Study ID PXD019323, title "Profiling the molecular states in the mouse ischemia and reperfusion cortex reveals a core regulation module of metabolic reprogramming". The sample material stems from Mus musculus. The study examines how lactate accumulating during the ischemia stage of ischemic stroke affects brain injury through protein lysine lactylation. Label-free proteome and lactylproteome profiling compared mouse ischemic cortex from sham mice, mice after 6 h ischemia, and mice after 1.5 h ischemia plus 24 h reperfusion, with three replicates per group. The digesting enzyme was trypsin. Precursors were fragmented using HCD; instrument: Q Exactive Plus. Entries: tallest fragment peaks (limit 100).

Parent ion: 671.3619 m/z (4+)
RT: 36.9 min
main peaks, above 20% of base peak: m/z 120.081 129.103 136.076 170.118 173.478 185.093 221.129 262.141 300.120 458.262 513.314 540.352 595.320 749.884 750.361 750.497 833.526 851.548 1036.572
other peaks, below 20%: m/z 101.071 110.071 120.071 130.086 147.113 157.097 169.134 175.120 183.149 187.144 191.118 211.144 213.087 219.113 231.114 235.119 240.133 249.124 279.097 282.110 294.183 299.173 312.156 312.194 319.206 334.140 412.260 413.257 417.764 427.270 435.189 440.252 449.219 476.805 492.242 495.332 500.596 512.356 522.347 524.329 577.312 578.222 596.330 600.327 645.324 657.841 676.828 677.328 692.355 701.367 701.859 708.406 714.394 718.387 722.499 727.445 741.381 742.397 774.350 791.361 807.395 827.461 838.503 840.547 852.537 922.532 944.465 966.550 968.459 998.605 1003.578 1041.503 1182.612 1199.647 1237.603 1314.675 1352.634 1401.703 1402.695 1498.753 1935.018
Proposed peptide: KQGLLPLTFADPSDYNK[hydroxyisobutyryl]IHPVDK, probability 0.90
Formula: C123H192N30O37
Precursor error: +4.5 ppm
Explained intensity: 74%
Backbone bonds with an ion: 18 of 22
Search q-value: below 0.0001
Source protein: Aconitate hydratase, mitochondrial (Aco2, Q99KI0)
Protein positions: 701-723
Organism: Mus musculus
Order taken from the database: K1-L4, P20-V21
Annotated peaks: 147.113 [y1] | 262.141 [y2] | 458.262 [y4] | 595.320 [y5] | 708.406 [y6] | 922.532 [y7] | 1036.572 [y8] | 1199.647 [y9] | 600.327 [y9++] | 1314.675 [y10] | 657.841 [y10++] | 1401.703 [y11] | 1498.753 [y12] | 749.884 [y12++] | 807.395 [y13++] | 427.270 [b4] | 540.352 [b5] | 319.206 [b6++] | 750.497 [b7] | 851.548 [b8] | 998.605 [b9] | 742.397 [b14++] | 129.103 [y1-H2O] | 130.086 [y1-NH3] | 440.252 [y4-H2O] | 577.312 [y5-H2O] | 1182.612 [y9-NH3] | 692.355 [y11-H2O++] | 240.133 [b2-NH3] | 120.081 [b2-H2O++] | 522.347 [b5-H2O] | 833.526 [b8-H2O] | 417.764 [b8-NH3++] | 512.356 [a5] | 722.499 [a7] | 157.097 [int(PS-CO)] | 183.149 [int(LP-CO)] | 185.093 [int(PS)] | 191.118 [int(FA-CO)] | 211.144 [int(LP)] | 213.087 [int(DP)] | 219.113 [int(FA)] | 221.129 [int(TF-CO)] | 231.114 [int(TF-H2O)] | 235.119 [int(HP)] | 249.124 [int(TF)] | 279.097 [int(DY)] | 282.110 [int(DPS-H2O)] | 294.183 [int(PLT-H2O)] | 299.173 [int(QGL)] | 300.120 [int(DPS)] | 312.156 [int(PVD)] | 312.194 [int(PLT)] | 334.140 [int(FAD)] | 412.260 [int(QGLL)] | 435.189 [int(TFAD)] | 449.219 [int(HPVD)] | 645.324 [int(PLTFAD)] | 791.361 [int(PSDYNK[hydroxyisobutyryl])] | 101.071 [imm(Q)] | 110.071 [imm(H)] | 136.076 [imm(Y)] | 1402.695 [y11 isotope]